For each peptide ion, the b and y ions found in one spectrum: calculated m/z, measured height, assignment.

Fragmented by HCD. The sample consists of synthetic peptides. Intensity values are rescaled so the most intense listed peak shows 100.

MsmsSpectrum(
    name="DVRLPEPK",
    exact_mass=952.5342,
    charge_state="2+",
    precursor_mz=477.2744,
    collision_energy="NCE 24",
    peaks={
    147.113: (3, "y1"),
    215.103: (1, "b2"),
    244.166: (80, "y2"),
    355.695: (1, "b6^2"),
    371.204: (2, "b3"),
    404.222: (2, "b7^2"),
    419.761: (56, "y7^2"),
    470.261: (2, "y4"),
    484.288: (4, "b4"),
    581.341: (1, "b5"),
    710.383: (100, "b6"),
    739.446: (1, "y6"),
    807.436: (1, "b7")
}
)

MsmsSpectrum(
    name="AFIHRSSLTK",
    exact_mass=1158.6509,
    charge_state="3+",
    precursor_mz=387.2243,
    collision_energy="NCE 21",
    peaks={
    147.113: (4, "y1"),
    219.113: (12, "b2"),
    248.160: (1, "y2"),
    346.208: (4, "y6^2"),
    414.738: (35, "y7^2"),
    456.756: (3, "b8^2"),
    471.280: (100, "y8^2"),
    507.280: (3, "b9^2"),
    544.814: (28, "y9^2")
}
)

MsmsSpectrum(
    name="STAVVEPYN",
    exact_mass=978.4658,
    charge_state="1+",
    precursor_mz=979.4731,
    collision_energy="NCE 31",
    peaks={
    133.061: (5, "y1"),
    260.124: (19, "b3"),
    296.124: (33, "y2"),
    359.193: (44, "b4"),
    393.177: (100, "y3"),
    458.261: (16, "b5"),
    522.219: (9, "y4"),
    587.304: (4, "b6"),
    621.288: (2, "y5")
}
)

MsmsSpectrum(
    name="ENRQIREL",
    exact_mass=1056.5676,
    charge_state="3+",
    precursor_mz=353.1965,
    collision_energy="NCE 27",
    peaks={
    132.102: (15, "y1"),
    399.222: (45, "b6^2"),
    407.748: (19, "y6^2"),
    417.246: (100, "y3"),
    464.770: (50, "y7^2"),
    528.253: (4, "b4"),
    530.330: (36, "y4"),
    658.388: (5, "y5")
}
)

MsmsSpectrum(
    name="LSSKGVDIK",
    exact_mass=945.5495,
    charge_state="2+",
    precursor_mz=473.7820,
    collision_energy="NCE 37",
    peaks={
    147.113: (77, "y1"),
    201.123: (15, "b2"),
    260.197: (100, "y2"),
    330.208: (4, "y6^2"),
    373.724: (5, "y7^2"),
    375.224: (12, "y3"),
    416.250: (3, "b4"),
    417.240: (12, "y8^2"),
    473.272: (5, "b5"),
    474.292: (6, "y4"),
    531.314: (38, "y5"),
    572.340: (10, "b6"),
    659.409: (13, "y6"),
    687.367: (25, "b7"),
    746.441: (19, "y7"),
    833.473: (21, "y8")
}
)

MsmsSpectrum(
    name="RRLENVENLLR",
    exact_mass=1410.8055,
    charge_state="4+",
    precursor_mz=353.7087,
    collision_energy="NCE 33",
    peaks={
    157.108: (5, "b2^2"),
    175.119: (54, "y1"),
    213.650: (1, "b3^2"),
    278.172: (34, "b4^2"),
    288.203: (58, "y2"),
    335.193: (100, "b5^2"),
    384.727: (17, "b6^2"),
    401.287: (12, "y3"),
    449.249: (30, "b7^2"),
    506.270: (31, "b8^2"),
    515.330: (25, "y4"),
    555.336: (3, "b4"),
    628.359: (3, "y10^2"),
    669.379: (8, "b5")
}
)

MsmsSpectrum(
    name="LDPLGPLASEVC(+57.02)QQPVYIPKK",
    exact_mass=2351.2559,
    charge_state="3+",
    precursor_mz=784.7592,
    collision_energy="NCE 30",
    peaks={
    147.113: (5, "y1"),
    229.118: (17, "b2"),
    275.208: (4, "y2"),
    326.171: (13, "b3"),
    372.261: (100, "y3"),
    422.768: (18, "y7^2"),
    439.255: (4, "b4"),
    485.345: (18, "y4"),
    496.277: (10, "b5"),
    630.842: (4, "y10^2"),
    648.408: (20, "y5"),
    680.376: (4, "y11^2"),
    747.476: (2, "y6"),
    777.451: (4, "b8"),
    788.414: (5, "y13^2"),
    823.932: (5, "y14^2"),
    844.529: (87, "y7"),
    864.483: (26, "b9"),
    929.001: (19, "y16^2"),
    957.511: (40, "y17^2"),
    972.588: (8, "y8"),
    1014.053: (10, "y18^2"),
    1062.580: (23, "y19^2"),
    1100.646: (6, "y9"),
    1260.677: (11, "y10"),
    1359.745: (5, "y11"),
    1575.820: (2, "y13"),
    1646.857: (1, "y14")
}
)

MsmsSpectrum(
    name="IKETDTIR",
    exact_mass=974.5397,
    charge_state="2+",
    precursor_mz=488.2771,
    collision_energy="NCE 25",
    peaks={
    175.119: (3, "y1"),
    242.186: (20, "b2"),
    288.203: (1, "y2"),
    371.229: (7, "b3"),
    389.251: (6, "y3"),
    431.735: (60, "y7^2"),
    504.278: (3, "y4"),
    587.304: (3, "b5"),
    605.325: (16, "y5"),
    734.368: (100, "y6"),
    862.463: (6, "y7")
}
)

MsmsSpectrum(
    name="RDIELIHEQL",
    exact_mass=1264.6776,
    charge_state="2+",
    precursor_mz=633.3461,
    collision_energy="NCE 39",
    peaks={
    132.102: (4, "y1"),
    260.160: (3, "y2"),
    272.135: (6, "b2"),
    385.219: (2, "b3"),
    439.248: (31, "b7^2"),
    503.769: (18, "b8^2"),
    514.262: (24, "b4"),
    526.262: (6, "y4"),
    567.799: (7, "b9^2"),
    627.346: (46, "b5"),
    740.430: (100, "b6"),
    877.489: (12, "b7"),
    1006.532: (5, "b8")
}
)

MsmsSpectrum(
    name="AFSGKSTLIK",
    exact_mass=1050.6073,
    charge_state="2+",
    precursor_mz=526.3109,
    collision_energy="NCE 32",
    peaks={
    147.113: (43, "y1"),
    219.113: (35, "b2"),
    260.197: (14, "y2"),
    306.145: (6, "b3"),
    345.231: (2, "y6^2"),
    373.281: (4, "y3"),
    373.742: (7, "y7^2"),
    417.258: (58, "y8^2"),
    474.329: (4, "y4"),
    490.792: (40, "y9^2"),
    561.361: (17, "y5"),
    578.293: (2, "b6"),
    679.341: (7, "b7"),
    689.456: (7, "y6"),
    746.477: (25, "y7"),
    792.425: (23, "b8"),
    833.509: (100, "y8"),
    905.509: (9, "b9"),
    980.578: (4, "y9")
}
)

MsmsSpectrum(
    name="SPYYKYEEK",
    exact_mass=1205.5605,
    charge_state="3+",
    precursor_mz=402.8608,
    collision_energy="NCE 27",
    peaks={
    147.113: (17, "y1"),
    185.092: (25, "b2"),
    276.155: (27, "y2"),
    284.634: (6, "y4^2"),
    348.155: (6, "b3"),
    348.682: (6, "y5^2"),
    405.198: (12, "y3"),
    430.213: (38, "y6^2"),
    466.213: (2, "b7^2"),
    511.219: (2, "b4"),
    511.745: (100, "y7^2"),
    560.271: (63, "y8^2"),
    568.261: (50, "y4"),
    696.356: (48, "y5"),
    859.420: (42, "y6"),
    1022.483: (15, "y7")
}
)

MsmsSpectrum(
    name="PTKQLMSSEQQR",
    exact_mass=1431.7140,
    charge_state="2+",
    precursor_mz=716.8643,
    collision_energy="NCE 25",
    peaks={
    175.119: (6, "y1"),
    199.108: (12, "b2"),
    303.178: (4, "y2"),
    327.203: (35, "b3"),
    431.236: (8, "y3"),
    455.261: (41, "b4"),
    553.767: (4, "y9^2"),
    560.279: (8, "y4"),
    568.345: (37, "b5"),
    617.814: (100, "y10^2"),
    647.311: (27, "y5"),
    668.338: (35, "y11^2"),
    699.386: (24, "b6"),
    734.343: (57, "y6"),
    786.418: (12, "b7"),
    865.383: (78, "y7"),
    873.450: (4, "b8"),
    978.467: (61, "y8"),
    1002.492: (8, "b9"),
    1106.526: (63, "y9"),
    1130.551: (4, "b10"),
    1234.621: (8, "y10"),
    1258.610: (6, "b11")
}
)

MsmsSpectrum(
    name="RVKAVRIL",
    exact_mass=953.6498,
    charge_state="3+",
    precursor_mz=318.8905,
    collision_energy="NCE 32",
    peaks={
    132.102: (9, "y1"),
    192.640: (1, "b3^2"),
    228.158: (23, "b4^2"),
    245.186: (7, "y2"),
    256.177: (71, "b2"),
    277.692: (1, "b5^2"),
    355.743: (21, "b6^2"),
    384.272: (61, "b3"),
    401.287: (60, "y3"),
    455.309: (10, "b4"),
    500.355: (95, "y4"),
    554.377: (5, "b5"),
    571.393: (100, "y5"),
    699.488: (3, "y6")
}
)